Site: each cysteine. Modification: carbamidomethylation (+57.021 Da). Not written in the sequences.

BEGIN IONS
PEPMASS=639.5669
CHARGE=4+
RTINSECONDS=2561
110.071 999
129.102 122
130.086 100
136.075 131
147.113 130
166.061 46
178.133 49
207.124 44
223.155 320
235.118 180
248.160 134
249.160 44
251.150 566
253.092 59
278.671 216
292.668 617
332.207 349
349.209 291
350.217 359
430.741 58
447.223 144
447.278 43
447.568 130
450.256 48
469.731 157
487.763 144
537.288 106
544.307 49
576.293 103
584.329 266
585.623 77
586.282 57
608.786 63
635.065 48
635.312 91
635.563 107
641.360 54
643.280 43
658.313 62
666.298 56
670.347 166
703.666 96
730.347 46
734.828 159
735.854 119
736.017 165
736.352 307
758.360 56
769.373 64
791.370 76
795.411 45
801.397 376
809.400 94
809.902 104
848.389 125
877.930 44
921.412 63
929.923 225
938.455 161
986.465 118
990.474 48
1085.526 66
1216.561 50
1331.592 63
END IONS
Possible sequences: {"HLVPHLYNLHDMFHYTSTTTK": "99%"}
Calculated mass: 2554.2427 Da
Precursor mass error: -1.6 ppm
Bonds covered: 18 of 20
From protein: Neuroligin-3 (NLGN3, Q9NZ94)
Species: Homo sapiens
Observed mass: 2554.238 Da
Stretches of unproven order: H1-L2, Y15-T16
Annotated peaks:
* 110.071 = immonium H
* 292.668 = b5++
* 251.150 = b2
* 801.397 = y7
* 350.217 = b3
* 332.207 = b3-H2O
* 223.155 = a2
* 736.352 = b18+++
* 349.209 = y3
* 584.329 = b5
* 929.923 = y15++
* 235.118 = PH internal
* 670.347 = b11++
* 736.017 = y18+++
* 938.455 = y8
* 734.828 = y12++
* 469.731 = y8++
* 487.763 = b8++
* 248.160 = y2
* 136.075 = immonium Y
* 147.113 = y1
* 848.389 = y14++
* 129.102 = y1-H2O
* 986.465 = y16++
* 635.563 = precursor-NH3++++ isotope
* 537.288 = y5
* 809.902 = b13++ isotope
* 130.086 = y1-NH3
* 703.666 = y17+++
* 809.400 = b13++
* 635.312 = precursor-NH3++++
* 585.623 = b14+++
* 791.370 = y13++
* 1085.526 = y9
* 608.786 = y10++
* 1331.592 = y11
* 921.412 = y15-NH3++
* 253.092 = HD internal
* 430.741 = b7++
* 666.298 = y11++
* 1216.561 = y10
* 544.307 = b9++
* 635.065 = precursor-H2O++++
* 450.256 = y4
* 877.930 = b14++
* 207.124 = PH-CO internal

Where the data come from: Organism of origin: Homo sapiens. Proteolytic enzyme: trypsin. The spectra were recorded with HCD fragmentation.